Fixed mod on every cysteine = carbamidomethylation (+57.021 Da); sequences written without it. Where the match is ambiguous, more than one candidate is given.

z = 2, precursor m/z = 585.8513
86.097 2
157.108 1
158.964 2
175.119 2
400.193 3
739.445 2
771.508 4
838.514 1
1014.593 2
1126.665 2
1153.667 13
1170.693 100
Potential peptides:
#1 RQDILIVTGR, highly likely, 90%
Modified residues: none
Molecular formula: C50H91N17O15
Calculated monoisotopic mass: 1169.6881 Da
Intensity explained: 88%
Bond coverage: 5 of 9
Species: Candidatus Nitrosocaldus
Annotation:
imm L/I 86.10
y1-H2O 157.11
y1 175.12
b3 400.19
b6 739.45
y7 771.51
b7 838.51
y9 1014.59
prec 1170.69

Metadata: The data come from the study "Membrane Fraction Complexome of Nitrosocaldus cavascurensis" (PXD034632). The sample was prepared from Candidatus Nitrosocaldus cavascurensis. Sample details: material: cell membrane fraction; medium: freshwater medium with 1 mM ammonium chloride and 1 mM pyruvate; setting: bioreactor batch culture at 68 °C, pH 7.0; extract: n-dodecyl-beta-D-maltoside solubilized membrane proteins, blue-native PAGE gel bands. Proteins were subjected to digestion with trypsin. These spectra were measured on Q Exactive HF. Note that fragments of known charge are reported as if singly charged.